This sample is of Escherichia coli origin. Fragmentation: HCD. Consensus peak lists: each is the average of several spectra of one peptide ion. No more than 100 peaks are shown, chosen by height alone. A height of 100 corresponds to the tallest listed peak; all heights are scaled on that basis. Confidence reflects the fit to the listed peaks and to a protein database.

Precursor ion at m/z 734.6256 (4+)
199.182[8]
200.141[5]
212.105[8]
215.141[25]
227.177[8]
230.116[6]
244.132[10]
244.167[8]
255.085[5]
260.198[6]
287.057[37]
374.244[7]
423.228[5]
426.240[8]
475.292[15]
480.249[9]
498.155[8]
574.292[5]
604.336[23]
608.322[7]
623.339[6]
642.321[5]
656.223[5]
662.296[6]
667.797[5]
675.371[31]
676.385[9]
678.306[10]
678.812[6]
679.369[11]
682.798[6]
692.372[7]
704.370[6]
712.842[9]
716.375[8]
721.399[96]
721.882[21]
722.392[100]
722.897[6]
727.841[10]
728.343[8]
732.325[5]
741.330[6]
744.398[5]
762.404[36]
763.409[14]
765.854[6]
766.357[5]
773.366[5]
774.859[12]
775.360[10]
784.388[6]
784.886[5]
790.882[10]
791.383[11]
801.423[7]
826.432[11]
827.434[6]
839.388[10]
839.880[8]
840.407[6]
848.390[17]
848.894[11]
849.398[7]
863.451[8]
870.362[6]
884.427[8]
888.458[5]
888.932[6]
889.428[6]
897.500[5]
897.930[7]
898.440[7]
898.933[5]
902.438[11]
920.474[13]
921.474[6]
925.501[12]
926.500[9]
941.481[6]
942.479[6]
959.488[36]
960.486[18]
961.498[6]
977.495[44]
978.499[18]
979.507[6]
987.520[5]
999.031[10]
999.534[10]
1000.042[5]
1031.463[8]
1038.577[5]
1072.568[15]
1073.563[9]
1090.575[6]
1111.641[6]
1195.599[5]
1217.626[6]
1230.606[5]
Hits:
* M[Oxidation]RTLGTAACPPYHIAFVIGGTSAETNLK: 0.85
Modifications: oxidation on M1; Calculated monoisotopic mass: 2934.4732 Da; Backbone bonds with an ion: 11 of 27
Explained peaks: 977.495 = y10, 762.404 = y7, 675.371 = y6, 604.336 = y5, 978.499 = y10+i, 475.292 = y4, 1072.568 = y11-H2O, 763.409 = y7+i, 920.474 = y9, 679.369 = PPYHIA internal, 791.383 = b15-H2O²⁺, 999.031 = y19-H2O²⁺, 999.534 = y19-H2O²⁺+i, 244.132 = TAA internal, 1073.563 = y11-H2O+i, 480.249 = y10-H2O²⁺, 676.385 = y6+i, 863.451 = y8, 212.105 = GTA-H2O internal, 608.322 = PPYHI internal, 374.244 = y3, 230.116 = GTA internal, 979.507 = y10+2i, 704.370 = y14²⁺, 921.474 = y9+i, 1090.575 = y11, 260.198 = y2, 1000.042 = y19-H2O²⁺+2i, 744.398 = y7-H2O, 423.228 = y8-H2O²⁺